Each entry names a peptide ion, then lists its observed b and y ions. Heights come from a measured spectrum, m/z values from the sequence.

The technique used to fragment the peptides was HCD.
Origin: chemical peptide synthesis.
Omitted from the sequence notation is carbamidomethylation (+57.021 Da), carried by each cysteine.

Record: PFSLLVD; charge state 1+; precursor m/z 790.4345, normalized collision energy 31
245.128 -> 0.38 = b2
332.160 -> 1.00 = b3
445.245 -> 0.93 = b4
558.329 -> 0.60 = b5
657.397 -> 0.15 = b6

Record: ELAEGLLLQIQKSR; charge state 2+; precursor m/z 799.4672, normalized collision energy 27
243.134 -> 0.20 = b2
518.305 -> 0.20 = y4
578.364 -> 0.40 = y10^2
613.319 -> 0.40 = b6
631.389 -> 0.40 = y5
642.885 -> 0.40 = y11^2
678.404 -> 1.00 = y12^2
726.403 -> 0.20 = b7
759.447 -> 0.80 = y6
872.531 -> 1.00 = y7
985.615 -> 1.00 = y8
1155.721 -> 0.80 = y10
1284.763 -> 0.20 = y11

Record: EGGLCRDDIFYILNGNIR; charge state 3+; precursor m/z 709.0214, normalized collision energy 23
175.119 -> 0.04 = y1
288.203 -> 0.02 = y2
343.701 -> 0.08 = y6^2
400.243 -> 0.08 = y7^2
402.246 -> 0.03 = y3
452.185 -> 0.02 = b8^2
459.267 -> 0.27 = y4
481.775 -> 0.11 = y8^2
508.727 -> 0.10 = b9^2
555.309 -> 0.08 = y9^2
573.310 -> 0.80 = y5
582.261 -> 0.29 = b10^2
663.793 -> 0.81 = b11^2
669.364 -> 0.08 = y11^2
686.394 -> 1.00 = y6
720.335 -> 0.44 = b12^2
776.877 -> 0.08 = b13^2
799.478 -> 0.40 = y7
833.898 -> 0.03 = b14^2
862.409 -> 0.02 = b15^2
884.944 -> 0.01 = y14^2
903.362 -> 0.07 = b8
962.542 -> 0.23 = y8
975.973 -> 0.02 = b17^2
1016.447 -> 0.18 = b9
1109.610 -> 0.07 = y9
1163.515 -> 0.21 = b10
1326.578 -> 0.13 = b11
1439.662 -> 0.04 = b12

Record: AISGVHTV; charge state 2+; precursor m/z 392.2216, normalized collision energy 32
110.071 -> 0.97 = immonium H
118.086 -> 0.08 = y1
185.128 -> 0.38 = b2
219.134 -> 0.09 = y2
272.160 -> 0.03 = b3
356.193 -> 0.72 = y3
455.261 -> 0.07 = y4
512.283 -> 0.12 = y5
599.315 -> 1.00 = y6
712.399 -> 0.03 = y7

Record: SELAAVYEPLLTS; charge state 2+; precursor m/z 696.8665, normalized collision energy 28
106.050 -> 0.07 = y1
207.098 -> 1.00 = y2
217.082 -> 0.51 = b2
320.182 -> 0.10 = y3
330.166 -> 0.51 = b3
401.203 -> 0.35 = b4
472.240 -> 0.48 = b5
530.318 -> 0.76 = y5
571.309 -> 0.40 = b6
659.361 -> 0.18 = y6
734.372 -> 0.14 = b7
822.424 -> 0.09 = y7
863.415 -> 0.34 = b8
921.493 -> 0.07 = y8
960.467 -> 0.05 = b9
992.530 -> 0.03 = y9
1073.551 -> 0.22 = b10
1186.635 -> 0.10 = b11

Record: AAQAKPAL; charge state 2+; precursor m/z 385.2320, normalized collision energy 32
132.102 -> 0.31 = y1
143.081 -> 0.35 = b2
203.139 -> 0.10 = y2
271.140 -> 0.11 = b3
300.192 -> 1.00 = y3
314.195 -> 0.02 = y6^2
342.177 -> 0.04 = b4
349.713 -> 0.01 = y7^2
428.287 -> 0.21 = y4
499.324 -> 0.28 = y5
567.325 -> 0.03 = b6
627.382 -> 0.08 = y6
638.362 -> 0.02 = b7
698.420 -> 0.03 = y7

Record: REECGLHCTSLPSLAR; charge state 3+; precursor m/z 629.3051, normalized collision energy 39
175.119 -> 0.36 = y1
246.156 -> 0.04 = y2
272.166 -> 0.05 = y5^2
286.151 -> 0.04 = b2
359.240 -> 0.04 = y3
415.194 -> 0.08 = b3
441.698 -> 0.30 = b7^2
446.272 -> 0.08 = y4
521.713 -> 0.12 = b8^2
543.325 -> 0.68 = y5
571.293 -> 0.03 = y10^2
572.237 -> 0.05 = b9^2
575.224 -> 0.05 = b4
615.753 -> 0.06 = b10^2
632.246 -> 0.52 = b5
656.409 -> 0.12 = y6
672.295 -> 0.03 = b11^2
743.441 -> 0.32 = y7
745.330 -> 1.00 = b6
844.489 -> 0.41 = y8
882.389 -> 0.19 = b7
1004.519 -> 0.47 = y9
1141.578 -> 0.04 = y10

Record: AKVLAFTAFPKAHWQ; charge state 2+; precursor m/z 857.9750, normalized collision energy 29
147.076 -> 0.24 = y1
200.139 -> 0.57 = b2
299.208 -> 0.57 = b3
333.156 -> 0.15 = y2
412.292 -> 0.53 = b4
470.215 -> 0.24 = y3
483.329 -> 0.46 = b5
541.252 -> 0.13 = y4
616.814 -> 0.04 = y10^2
630.397 -> 0.31 = b6
691.901 -> 0.14 = b13^2
708.875 -> 0.16 = y12^2
731.445 -> 0.19 = b7
758.409 -> 0.12 = y13^2
766.399 -> 1.00 = y6
784.940 -> 0.39 = b14^2
802.482 -> 0.27 = b8
822.456 -> 0.09 = y14^2
913.468 -> 0.53 = y7
949.551 -> 0.33 = b9
984.505 -> 0.39 = y8
1085.553 -> 0.61 = y9
1232.621 -> 0.91 = y10
1245.735 -> 0.15 = b12
1303.658 -> 0.79 = y11
1382.794 -> 0.22 = b13
1416.742 -> 0.52 = y12
1515.811 -> 0.19 = y13

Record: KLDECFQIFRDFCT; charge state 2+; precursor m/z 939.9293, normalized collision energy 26
242.186 -> 0.12 = b2
280.096 -> 0.25 = y2
357.213 -> 0.38 = b3
486.256 -> 0.12 = b4
698.293 -> 0.38 = y5
726.851 -> 0.50 = b11^2
793.355 -> 0.12 = b6
800.385 -> 0.50 = b12^2
845.361 -> 0.50 = y6
880.400 -> 1.00 = b13^2
921.413 -> 0.25 = b7
958.445 -> 0.38 = y7
1034.498 -> 0.25 = b8
1086.504 -> 0.25 = y8
1233.572 -> 0.12 = y9
1393.603 -> 0.12 = y10

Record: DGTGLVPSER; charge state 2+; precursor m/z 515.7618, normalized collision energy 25
173.056 -> 0.02 = b2
175.119 -> 0.02 = y1
274.103 -> 0.08 = b3
331.125 -> 0.05 = b4
391.194 -> 0.01 = y3
429.738 -> 0.02 = y8^2
444.209 -> 0.17 = b5
488.246 -> 1.00 = y4
543.277 -> 0.11 = b6
587.315 -> 0.45 = y5
700.399 -> 0.10 = y6
757.420 -> 0.24 = y7

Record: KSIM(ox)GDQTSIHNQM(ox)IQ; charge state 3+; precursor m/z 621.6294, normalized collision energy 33
147.076 -> 1.00 = y1
216.134 -> 0.02 = b2
260.160 -> 0.18 = y2
324.655 -> 0.02 = b6^2
329.218 -> 0.03 = b3
388.684 -> 0.03 = b7^2
407.196 -> 0.01 = y3
439.208 -> 0.03 = b8^2
476.254 -> 0.04 = b4
533.275 -> 0.02 = b5
535.254 -> 0.04 = y4
607.795 -> 0.11 = b11^2
608.293 -> 0.06 = y10^2
648.302 -> 0.10 = b6
649.297 -> 0.03 = y5
664.817 -> 0.24 = b12^2
665.806 -> 0.02 = y11^2
728.846 -> 0.70 = b13^2
776.361 -> 0.05 = b7
786.356 -> 0.01 = y6
802.364 -> 0.43 = b14^2
858.906 -> 0.05 = b15^2
877.408 -> 0.02 = b8
964.440 -> 0.03 = b9
1077.525 -> 0.05 = b10
1214.583 -> 0.02 = b11

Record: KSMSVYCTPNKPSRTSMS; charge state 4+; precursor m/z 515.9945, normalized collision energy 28
106.050 -> 0.23 = y1
347.175 -> 0.03 = b3
348.673 -> 0.04 = b6^2
368.854 -> 0.06 = y10^3
383.182 -> 0.07 = y7^2
402.536 -> 0.03 = y11^3
428.688 -> 0.03 = b7^2
434.207 -> 0.24 = b4
447.229 -> 0.04 = y8^2
455.880 -> 0.06 = y12^3
479.212 -> 0.02 = b8^2
504.251 -> 0.08 = y9^2
510.234 -> 0.17 = y13^3
533.275 -> 0.81 = b5
552.777 -> 1.00 = y10^2
603.301 -> 0.71 = y11^2
608.963 -> 0.09 = b16^3
652.643 -> 0.15 = b17^3
683.316 -> 0.75 = y12^2
696.339 -> 0.20 = b6
697.334 -> 0.06 = b12^2
764.848 -> 0.35 = y13^2
765.356 -> 0.59 = y7
856.369 -> 0.05 = b7
893.451 -> 0.04 = y8
1104.547 -> 0.04 = y10